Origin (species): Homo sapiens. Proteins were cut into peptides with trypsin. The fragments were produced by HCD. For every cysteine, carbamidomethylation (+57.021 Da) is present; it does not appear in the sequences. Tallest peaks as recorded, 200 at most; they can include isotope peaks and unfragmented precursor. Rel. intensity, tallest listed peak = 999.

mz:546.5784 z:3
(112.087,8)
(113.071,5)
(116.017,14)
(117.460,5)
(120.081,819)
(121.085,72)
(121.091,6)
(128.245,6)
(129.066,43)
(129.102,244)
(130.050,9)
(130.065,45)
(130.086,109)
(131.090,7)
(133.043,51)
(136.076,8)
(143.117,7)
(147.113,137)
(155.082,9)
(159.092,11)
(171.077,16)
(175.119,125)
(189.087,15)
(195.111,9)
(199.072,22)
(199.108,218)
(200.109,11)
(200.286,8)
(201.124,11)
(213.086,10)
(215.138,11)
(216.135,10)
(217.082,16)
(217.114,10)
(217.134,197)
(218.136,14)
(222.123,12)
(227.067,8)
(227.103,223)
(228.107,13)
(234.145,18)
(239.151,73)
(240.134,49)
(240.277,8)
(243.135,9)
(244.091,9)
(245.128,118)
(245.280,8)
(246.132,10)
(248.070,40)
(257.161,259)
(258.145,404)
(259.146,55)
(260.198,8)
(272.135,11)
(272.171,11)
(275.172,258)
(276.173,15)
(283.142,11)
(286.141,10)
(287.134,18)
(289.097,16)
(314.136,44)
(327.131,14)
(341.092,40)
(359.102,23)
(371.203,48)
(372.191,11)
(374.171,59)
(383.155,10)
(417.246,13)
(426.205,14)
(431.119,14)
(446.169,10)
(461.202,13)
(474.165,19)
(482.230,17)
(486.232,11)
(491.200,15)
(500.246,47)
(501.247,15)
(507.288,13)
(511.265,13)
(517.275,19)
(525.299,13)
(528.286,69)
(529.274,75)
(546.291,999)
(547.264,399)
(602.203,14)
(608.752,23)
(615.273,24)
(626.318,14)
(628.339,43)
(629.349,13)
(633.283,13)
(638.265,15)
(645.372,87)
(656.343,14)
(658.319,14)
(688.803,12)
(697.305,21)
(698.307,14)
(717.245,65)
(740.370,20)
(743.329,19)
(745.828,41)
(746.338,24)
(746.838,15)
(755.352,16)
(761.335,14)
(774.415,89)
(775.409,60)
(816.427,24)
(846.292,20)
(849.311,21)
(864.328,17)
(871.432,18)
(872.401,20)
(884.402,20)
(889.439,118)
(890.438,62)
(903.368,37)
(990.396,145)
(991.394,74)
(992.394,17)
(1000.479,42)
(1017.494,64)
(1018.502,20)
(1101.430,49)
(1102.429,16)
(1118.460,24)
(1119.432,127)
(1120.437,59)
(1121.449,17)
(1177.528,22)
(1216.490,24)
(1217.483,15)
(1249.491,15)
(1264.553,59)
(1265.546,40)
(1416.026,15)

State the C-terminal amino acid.
Lysine, K.

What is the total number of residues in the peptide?
13 residues long.

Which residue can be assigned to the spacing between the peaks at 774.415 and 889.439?
Taking the difference yields 115.024, in agreement with aspartate (D), residue mass 115.027.

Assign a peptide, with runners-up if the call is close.
FPESCQDEVRDQK, probability 0.99

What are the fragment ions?
120.08 [F immonium]; 258.15 [y2-NH3+]; 257.16 [y2-H2O+]; 275.17 [y2+]; 129.10 [y1-H2O+]; 227.10 [int. PE]; 199.11 [int. PE-CO]; 217.13 [a2+]; 147.11 [y1+]; 245.13 [b2+]; 889.44 [y7+]; 130.09 [y1-NH3+]; 774.42 [y6+]; 645.37 [y5+]; 529.27 [y4-NH3+]; 121.09 [F immonium isotope]; 528.29 [y4-H2O+]; 1017.49 [y8+]; 890.44 [y7+ isotope]; 374.17 [b3+]; 1264.55 [y10+]; 259.15 [y2-NH3+ isotope]; 133.04 [C(cam) immonium]; 371.20 [int. VRD]; 500.25 [y8-H2O++]; 314.14 [int. PES]; 628.34 [y5-NH3+]; 1000.48 [y8-NH3+]; 745.83 [y12++]; 248.07 [int. SC]; 1265.55 [y10+ isotope]; 1177.53 [y9+]; 199.07 [int. ES-H2O]; 697.31 [y11++]; 1018.50 [y8+ isotope]; 474.17 [int. PESC]; 871.43 [y7-H2O+]; 864.33 [b7+]; 289.10 [int. CQ]; 217.08 [int. ES]; 276.17 [y2+ isotope]; 189.09 [int. ES-CO]; 218.14 [a2+ isotope]; 228.11 [int. PE isotope]; 461.20 [b4+]; 372.19 [y3-H2O+]; 272.14 [int. RD]; 200.11 [int. PE-CO isotope]; 246.13 [b2+ isotope]; 244.09 [int. QD]; 112.09 [R-NH3 immonium]; 131.09 [y1-NH3+ isotope]

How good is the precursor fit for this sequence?
Compared with the calculated m/z (546.5790), the error amounts to -1.1 ppm.

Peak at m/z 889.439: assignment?
The ion observed at m/z 889.439 is y7+. It represents the last 7 residues (DEVRDQK), charge 1+.